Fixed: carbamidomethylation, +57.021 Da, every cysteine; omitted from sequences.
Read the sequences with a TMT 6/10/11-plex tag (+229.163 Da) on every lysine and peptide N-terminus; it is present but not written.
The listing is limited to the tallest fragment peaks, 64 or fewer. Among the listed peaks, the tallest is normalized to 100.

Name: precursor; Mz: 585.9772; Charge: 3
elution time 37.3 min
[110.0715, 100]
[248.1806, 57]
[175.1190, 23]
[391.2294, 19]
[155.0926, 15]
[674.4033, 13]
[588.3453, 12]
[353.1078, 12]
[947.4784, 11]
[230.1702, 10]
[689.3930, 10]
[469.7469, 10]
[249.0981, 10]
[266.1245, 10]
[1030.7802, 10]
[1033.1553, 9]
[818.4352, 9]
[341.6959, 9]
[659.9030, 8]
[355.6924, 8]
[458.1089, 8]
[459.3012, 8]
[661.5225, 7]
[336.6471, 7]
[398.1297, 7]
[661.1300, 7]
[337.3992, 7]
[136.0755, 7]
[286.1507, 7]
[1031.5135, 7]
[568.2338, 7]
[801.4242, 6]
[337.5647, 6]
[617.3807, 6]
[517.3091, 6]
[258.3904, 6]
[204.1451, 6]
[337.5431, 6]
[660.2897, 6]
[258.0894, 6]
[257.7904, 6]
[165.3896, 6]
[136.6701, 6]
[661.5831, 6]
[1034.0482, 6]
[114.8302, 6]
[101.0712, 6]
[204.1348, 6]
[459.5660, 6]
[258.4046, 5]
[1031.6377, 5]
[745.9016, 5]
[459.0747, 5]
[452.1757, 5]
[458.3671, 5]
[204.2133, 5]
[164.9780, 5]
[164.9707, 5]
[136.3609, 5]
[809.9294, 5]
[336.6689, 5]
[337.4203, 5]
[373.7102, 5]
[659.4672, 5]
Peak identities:
110.0715 Imm-H
175.1190 y1
588.3453 y5
947.4784 y8
230.1702 tag ion
689.3930 y6
469.7469 b6(2+)
818.4352 y7
355.6924 b4(2+)
286.1507 y2-17
517.3091 y4
101.0712 Imm-Q
Top candidate: HQSQVEETATLQR, 0.99
Monoisotopic mass: 1754.9114 Da; Species: Mus musculus; Observed mass: 1754.910 Da

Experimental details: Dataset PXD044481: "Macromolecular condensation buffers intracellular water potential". The sample comes from Mus musculus. Recorded for this sample: material: primary lung fibroblasts; tmt channels: control, hypoosmotic, hyperosmotic, low temperature, high temperature (duplicates) mixed in one run. Digestion was done with trypsin. For these measurements the instrument was Q Exactive and fragmentation was done by HCD.